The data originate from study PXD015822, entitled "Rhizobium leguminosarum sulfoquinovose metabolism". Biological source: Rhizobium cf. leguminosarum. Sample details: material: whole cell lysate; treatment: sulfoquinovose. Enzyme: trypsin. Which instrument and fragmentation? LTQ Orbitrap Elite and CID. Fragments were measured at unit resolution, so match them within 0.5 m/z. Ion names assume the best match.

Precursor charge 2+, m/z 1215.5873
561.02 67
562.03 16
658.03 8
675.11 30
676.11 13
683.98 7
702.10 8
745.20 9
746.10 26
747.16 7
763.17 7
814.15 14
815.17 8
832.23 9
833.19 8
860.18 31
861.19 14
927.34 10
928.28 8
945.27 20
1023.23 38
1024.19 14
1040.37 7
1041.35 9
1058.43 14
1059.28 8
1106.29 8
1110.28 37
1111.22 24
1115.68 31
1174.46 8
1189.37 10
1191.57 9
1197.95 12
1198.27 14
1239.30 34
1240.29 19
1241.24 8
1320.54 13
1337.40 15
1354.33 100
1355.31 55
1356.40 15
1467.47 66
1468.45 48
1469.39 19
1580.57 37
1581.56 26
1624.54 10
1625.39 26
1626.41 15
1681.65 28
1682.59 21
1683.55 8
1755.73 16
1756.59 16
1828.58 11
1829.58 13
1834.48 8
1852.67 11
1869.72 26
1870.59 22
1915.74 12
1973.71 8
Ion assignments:
561.02	y5
675.11	y6 +N
746.10	y7 +A
860.18	y8 +N
1023.23	y9 +Y
1110.28	y10 +S
1239.30	y11 +E
1354.33	y12 +D
1467.47	y13 +I
1580.57	y14 +L
1681.65	y15 +T
1828.58	y16 +F
1915.74	y17 +S
1115.68	y21++
1191.57	b12
1320.54	b13 +E
1755.73	b17
1869.72	b18 +N
658.03	y6-NH3
1337.40	y12-NH3
1106.29	y21-H2O++
832.23	b9-H2O
945.27	b10-H2O
1058.43	b11-H2O
1174.46	b12-NH3
1852.67	b18-NH3
562.03	y5 iso1
676.11	y6 iso1
747.16	y7 iso1
861.19	y8 iso1
1024.19	y9 iso1
1059.28	b11-H2O iso1
1111.22	y10 iso1
1240.29	y11 iso1
1355.31	y12 iso1
1468.45	y13 iso1
1581.56	y14 iso1
1682.59	y15 iso1
1756.59	b17 iso1
1829.58	y16 iso1
1870.59	b18 iso1
Peptide candidates:
1. LSIGSGSFTLIDESYNANPASMR (near certain, 99%)
Mods: none | Monoisotopic mass: 2429.1533 Da | Precursor mass error: +2.8 ppm | Bonds covered: 14 of 22 | From protein: UDP-N-acetylmuramoyl-tripeptide--D-alanyl-D-alanine ligase (murF, A0ABF7QPM0) | Neutral mass: 2429.160 Da | Order not shown by the fragments: L1-S2, I3-G6, P19-R23